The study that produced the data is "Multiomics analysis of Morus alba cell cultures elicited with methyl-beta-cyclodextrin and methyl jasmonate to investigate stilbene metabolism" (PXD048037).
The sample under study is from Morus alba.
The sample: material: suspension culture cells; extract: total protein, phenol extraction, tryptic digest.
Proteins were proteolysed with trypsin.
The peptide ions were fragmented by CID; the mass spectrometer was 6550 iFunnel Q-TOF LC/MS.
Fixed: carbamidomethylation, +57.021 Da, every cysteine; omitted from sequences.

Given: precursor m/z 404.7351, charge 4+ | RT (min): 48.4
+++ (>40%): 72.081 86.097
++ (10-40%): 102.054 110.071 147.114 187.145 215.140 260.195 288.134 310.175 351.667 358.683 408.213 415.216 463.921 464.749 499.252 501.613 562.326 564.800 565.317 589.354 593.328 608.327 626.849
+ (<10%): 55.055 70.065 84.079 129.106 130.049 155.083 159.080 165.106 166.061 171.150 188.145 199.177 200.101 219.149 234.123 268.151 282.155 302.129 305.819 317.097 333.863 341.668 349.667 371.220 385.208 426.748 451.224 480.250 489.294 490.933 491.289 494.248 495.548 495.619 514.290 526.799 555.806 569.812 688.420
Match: LLHEAAGHVVTVELK
Estimated confidence: firm
Modifications: none
Elemental formula: C73H122N20O21
Calculated monoisotopic mass: 1614.9093 Da
Error: +1.2 ppm
Source protein: Small nuclear ribonucleoprotein Sm D3 (L484_024844, W9RJ38)
Protein positions: 11-25
Precursor neutral mass: 1614.911 Da
Order taken from the database: G7-H8, T11-E13
What each peak is:
72.081 → immonium V
86.097 → immonium L/I
102.054 → immonium E
110.071 → immonium H
147.114 → y1
199.177 → a2
200.101 → int(AAG)
260.195 → y2
310.175 → b9³⁺
415.216 → b8²⁺
463.921 → y13³⁺
464.749 → b9²⁺
491.289 → y9²⁺
501.613 → y14³⁺
514.290 → b10²⁺
526.799 → y10²⁺
555.806 → b11-H2O²⁺
562.326 → y11²⁺
589.354 → y5
626.849 → y12²⁺
688.420 → y6